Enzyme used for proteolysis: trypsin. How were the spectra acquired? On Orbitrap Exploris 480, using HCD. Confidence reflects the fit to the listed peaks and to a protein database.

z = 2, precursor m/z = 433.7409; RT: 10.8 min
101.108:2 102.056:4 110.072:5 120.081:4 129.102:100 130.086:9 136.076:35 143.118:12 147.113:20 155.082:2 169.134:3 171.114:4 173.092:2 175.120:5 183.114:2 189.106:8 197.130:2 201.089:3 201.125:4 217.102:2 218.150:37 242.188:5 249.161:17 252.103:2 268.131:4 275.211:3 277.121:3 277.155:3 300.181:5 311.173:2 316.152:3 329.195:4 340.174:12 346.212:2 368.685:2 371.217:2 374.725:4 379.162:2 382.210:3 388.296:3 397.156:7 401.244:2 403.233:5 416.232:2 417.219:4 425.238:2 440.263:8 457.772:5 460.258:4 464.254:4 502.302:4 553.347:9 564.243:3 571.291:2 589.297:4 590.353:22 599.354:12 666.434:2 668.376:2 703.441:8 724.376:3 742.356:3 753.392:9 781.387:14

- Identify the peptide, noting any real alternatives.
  {"IGN[Ammonia-loss]PVNAAK": 0.90}

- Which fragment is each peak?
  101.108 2 imm(K)
102.056 4 n/a
110.072 5 n/a
120.081 4 n/a
129.102 100 y1-H2O
130.086 9 y1-NH3
136.076 35 n/a
143.118 12 a2
147.113 20 y1
155.082 2 n/a
169.134 3 n/a
171.114 4 b2
173.092 2 n/a
175.120 5 n/a
183.114 2 n/a
189.106 8 n/a
197.130 2 n/a
201.089 3 n/a
201.125 4 y2-NH3
217.102 2 n/a
218.150 37 y2
242.188 5 n/a
249.161 17 n/a
252.103 2 n/a
268.131 4 b3
275.211 3 n/a
277.121 3 n/a
277.155 3 n/a
300.181 5 y6^2+
311.173 2 int PVN
316.152 3 n/a
329.195 4 n/a
340.174 12 y7-NH3^2+
346.212 2 n/a
368.685 2 y8-NH3^2+
371.217 2 n/a
374.725 4 n/a
379.162 2 n/a
382.210 3 int PVNA
388.296 3 n/a
397.156 7 n/a
401.244 2 n/a
403.233 5 y4
416.232 2 n/a
417.219 4 n/a
425.238 2 n/a
440.263 8 n/a
457.772 5 n/a
460.258 4 n/a
464.254 4 b5
502.302 4 y5
553.347 9 n/a
564.243 3 n/a
571.291 2 n/a
589.297 4 n/a
590.353 22 n/a
599.354 12 y6
666.434 2 n/a
668.376 2 n/a
703.441 8 n/a
724.376 3 n/a
742.356 3 n/a
753.392 9 y8
781.387 14 n/a

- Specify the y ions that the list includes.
  y1, y2, y4, y5, y6 and y8.

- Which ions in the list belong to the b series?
  b2, b3 and b5.

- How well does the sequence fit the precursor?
  The expected m/z is 433.7402, making the error +1.7 ppm.

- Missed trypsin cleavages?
  Count: 0.